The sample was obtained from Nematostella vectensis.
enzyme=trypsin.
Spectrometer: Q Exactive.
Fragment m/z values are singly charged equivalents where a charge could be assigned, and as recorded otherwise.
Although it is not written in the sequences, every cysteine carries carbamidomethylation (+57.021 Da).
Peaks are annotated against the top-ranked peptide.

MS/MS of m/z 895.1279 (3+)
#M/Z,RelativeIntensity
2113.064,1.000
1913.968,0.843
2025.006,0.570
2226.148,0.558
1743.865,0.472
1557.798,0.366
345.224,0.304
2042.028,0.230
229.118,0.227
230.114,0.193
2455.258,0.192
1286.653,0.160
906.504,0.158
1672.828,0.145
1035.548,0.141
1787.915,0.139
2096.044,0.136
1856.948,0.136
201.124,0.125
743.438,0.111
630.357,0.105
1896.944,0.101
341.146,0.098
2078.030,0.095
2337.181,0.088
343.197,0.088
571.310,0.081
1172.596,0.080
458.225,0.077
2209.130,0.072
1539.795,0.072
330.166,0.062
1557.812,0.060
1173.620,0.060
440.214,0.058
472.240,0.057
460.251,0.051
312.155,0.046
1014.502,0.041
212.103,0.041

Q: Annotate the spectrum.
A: 201.124 [a2], 212.103 [internal TQ-H2O], 229.118 [b2], 230.114 [internal TQ], 312.155 [b3-H2O], 330.166 [b3], 343.197 [internal TQL], 345.224 [y3], 440.214 [b4-H2O], 458.225 [b4], 460.251 [y4], 472.240 [internal ETQL], 571.310 [b5], 630.357 [y6], 743.438 [y7], 906.504 [y8], 1035.548 [y9], 1172.596 [y10], 1286.653 [y11], 1539.795 [y14-H2O], 1557.798 [y14], 1672.828 [y15], 1743.865 [y16], 1856.948 [y17], 1896.944 [y18-NH3], 1913.968 [y18], 2025.006 [y19-NH3], 2042.028 [y19], 2096.044 [y20-NH3], 2113.064 [y20], 2209.130 [y21-NH3], 2226.148 [y21], 2337.181 [y22-NH3], 2455.258 [y23]

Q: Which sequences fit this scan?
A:
1. VETQLAQGIADGTLNHEYLGIDGLR [99%]

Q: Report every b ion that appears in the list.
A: b2, b3, b4 and b5.